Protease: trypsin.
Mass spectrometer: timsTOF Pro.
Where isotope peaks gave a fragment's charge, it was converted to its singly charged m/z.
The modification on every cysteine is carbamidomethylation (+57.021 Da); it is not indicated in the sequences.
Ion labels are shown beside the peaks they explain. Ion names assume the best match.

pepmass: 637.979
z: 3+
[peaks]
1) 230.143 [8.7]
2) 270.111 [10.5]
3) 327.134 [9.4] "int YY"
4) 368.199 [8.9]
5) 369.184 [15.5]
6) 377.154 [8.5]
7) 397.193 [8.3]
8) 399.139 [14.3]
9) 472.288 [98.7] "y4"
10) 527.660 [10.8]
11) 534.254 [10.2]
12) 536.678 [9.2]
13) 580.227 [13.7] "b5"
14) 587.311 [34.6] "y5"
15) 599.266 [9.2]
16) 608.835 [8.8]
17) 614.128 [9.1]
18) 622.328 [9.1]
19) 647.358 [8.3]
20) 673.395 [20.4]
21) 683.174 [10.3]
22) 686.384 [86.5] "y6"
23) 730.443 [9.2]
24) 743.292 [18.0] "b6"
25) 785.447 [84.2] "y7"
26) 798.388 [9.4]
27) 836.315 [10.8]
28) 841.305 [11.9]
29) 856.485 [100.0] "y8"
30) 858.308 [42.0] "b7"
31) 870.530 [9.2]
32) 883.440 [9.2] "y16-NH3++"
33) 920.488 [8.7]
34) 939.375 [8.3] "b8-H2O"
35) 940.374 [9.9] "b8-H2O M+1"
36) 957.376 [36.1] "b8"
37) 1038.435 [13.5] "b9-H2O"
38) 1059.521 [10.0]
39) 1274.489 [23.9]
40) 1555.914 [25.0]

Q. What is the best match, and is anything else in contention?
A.
* EGETYYDVVAVVDPVTR: 0.99

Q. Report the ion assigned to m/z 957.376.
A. m/z 957.376: b8, the first 8 residues (EGETYYDV), charge 1+.

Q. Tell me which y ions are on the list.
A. y4, y5, y6, y7 and y8.